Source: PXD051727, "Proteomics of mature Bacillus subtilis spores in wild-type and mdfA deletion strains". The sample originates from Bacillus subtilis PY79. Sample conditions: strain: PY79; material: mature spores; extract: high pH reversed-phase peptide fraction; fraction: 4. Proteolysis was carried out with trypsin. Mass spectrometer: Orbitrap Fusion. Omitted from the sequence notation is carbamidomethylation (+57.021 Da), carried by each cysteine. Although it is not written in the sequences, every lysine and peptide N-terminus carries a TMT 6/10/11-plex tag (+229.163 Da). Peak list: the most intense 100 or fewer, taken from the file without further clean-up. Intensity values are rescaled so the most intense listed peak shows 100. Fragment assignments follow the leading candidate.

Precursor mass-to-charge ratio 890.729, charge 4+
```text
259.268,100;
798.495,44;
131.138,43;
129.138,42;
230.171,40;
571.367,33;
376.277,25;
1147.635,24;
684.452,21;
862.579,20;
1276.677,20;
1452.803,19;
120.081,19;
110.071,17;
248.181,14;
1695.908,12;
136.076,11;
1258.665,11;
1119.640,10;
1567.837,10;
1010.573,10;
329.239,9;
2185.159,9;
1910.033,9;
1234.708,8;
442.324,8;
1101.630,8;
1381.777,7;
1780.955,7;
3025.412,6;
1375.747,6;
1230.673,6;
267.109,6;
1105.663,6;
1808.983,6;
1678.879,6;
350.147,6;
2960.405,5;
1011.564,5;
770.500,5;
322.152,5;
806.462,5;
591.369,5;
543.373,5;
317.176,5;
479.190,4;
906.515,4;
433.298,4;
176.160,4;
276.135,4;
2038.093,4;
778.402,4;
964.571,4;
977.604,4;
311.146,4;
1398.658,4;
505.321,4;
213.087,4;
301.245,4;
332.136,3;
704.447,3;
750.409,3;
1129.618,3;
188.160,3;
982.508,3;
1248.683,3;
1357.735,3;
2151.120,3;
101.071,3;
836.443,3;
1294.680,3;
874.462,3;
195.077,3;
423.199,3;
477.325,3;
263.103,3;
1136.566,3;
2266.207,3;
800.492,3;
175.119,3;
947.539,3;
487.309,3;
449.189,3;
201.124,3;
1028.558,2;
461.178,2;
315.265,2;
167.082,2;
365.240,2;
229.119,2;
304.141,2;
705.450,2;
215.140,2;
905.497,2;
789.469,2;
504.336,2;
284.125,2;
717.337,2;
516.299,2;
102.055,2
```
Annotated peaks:
y1+: 376.28
y2+: 505.32
y3+: 862.58
y4+: 977.60
y5+: 1105.66
y6+: 1234.71
y7+: 1381.78
y8+: 1452.80
y9+: 1567.84
y10+: 1695.91
y11+: 1808.98
y12+: 1910.03
y13+: 2038.09
y14+: 2185.16
b1+: 329.24
b2+: 442.32
b3+: 571.37
b4+: 684.45
b5+: 798.50
b7+: 1010.57
b8+: 1147.64
b9+: 1276.68
b10+: 1375.75
y2-H2O+: 487.31
y10-NH3+: 1678.88
y15-H2O+: 2266.21
b8-H2O+: 1129.62
b9-H2O+: 1258.67
b10-H2O+: 1357.74
a1+: 301.25
a3+: 543.37
a5+: 770.50
a8+: 1119.64
a9+: 1248.68
int EV-CO: 201.12
int PN(deam): 213.09
int TL: 215.14
int EV: 229.12
int HE: 267.11
int FQ: 276.14
int PN(deam)H: 350.15
int PN(deam)HE: 479.19
Imm-Q: 101.07
Imm-E: 102.06
Imm-H: 110.07
Imm-F: 120.08
whole tag: 230.17
reporter ion: 129.14
reporter ion: 131.14
Candidate: VLEINPN(deam)HEVFQTLQDAFEQDKEK 98%
Chemical formula: C151[13C]12H254N35[15N]3O50
Matched intensity: 66%
Protein's organism: Bacillus subtilis
Order taken from the database: P6-N7